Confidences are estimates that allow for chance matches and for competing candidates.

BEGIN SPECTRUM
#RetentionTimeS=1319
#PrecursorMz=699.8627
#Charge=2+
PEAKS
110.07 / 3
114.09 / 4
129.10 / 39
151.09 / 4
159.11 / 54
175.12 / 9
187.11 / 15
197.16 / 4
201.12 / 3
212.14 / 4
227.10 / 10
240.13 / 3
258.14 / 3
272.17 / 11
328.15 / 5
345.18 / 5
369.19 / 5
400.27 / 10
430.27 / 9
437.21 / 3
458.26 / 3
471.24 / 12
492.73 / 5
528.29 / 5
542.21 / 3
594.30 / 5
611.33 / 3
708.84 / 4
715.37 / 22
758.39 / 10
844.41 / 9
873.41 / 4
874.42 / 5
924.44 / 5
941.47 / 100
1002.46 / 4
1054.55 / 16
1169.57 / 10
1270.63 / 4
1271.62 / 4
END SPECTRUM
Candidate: KTDLPEGEEKPR (prob. 99%)
Elemental formula: C59H99N17O22
Monoisotopic mass: 1397.7151 Da
Precursor error: -3.0 ppm
Intensity explained: 59%
Bond coverage: 9 of 11
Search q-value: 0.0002
Protein: Heat shock protein homolog SSE1 (SSE1, P32589)
Order not fixed by the main ion series: G7-E9
Matched peaks:
mz,ion
175.12,y1
272.17,y2
400.27,y3
715.37,y6
844.41,y7
941.47,y8
471.24,y8++
1054.55,y9
1169.57,y10
1270.63,y11
345.18,b3
458.26,b4
924.44,y8-NH3
212.14,b2-H2O
328.15,b3-NH3
430.27,a4
227.10,internal PE
240.13,internal EK-H2O
258.14,internal EK
542.21,internal PEGEE
1271.62,y11 iso1

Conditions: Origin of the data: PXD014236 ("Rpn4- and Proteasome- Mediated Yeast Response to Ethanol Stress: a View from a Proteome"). Sampled organism(s): Saccharomyces cerevisiae. Conditions of this sample: medium: YPD. Peptides were generated by digestion with trypsin. Which instrument? Q Exactive HF.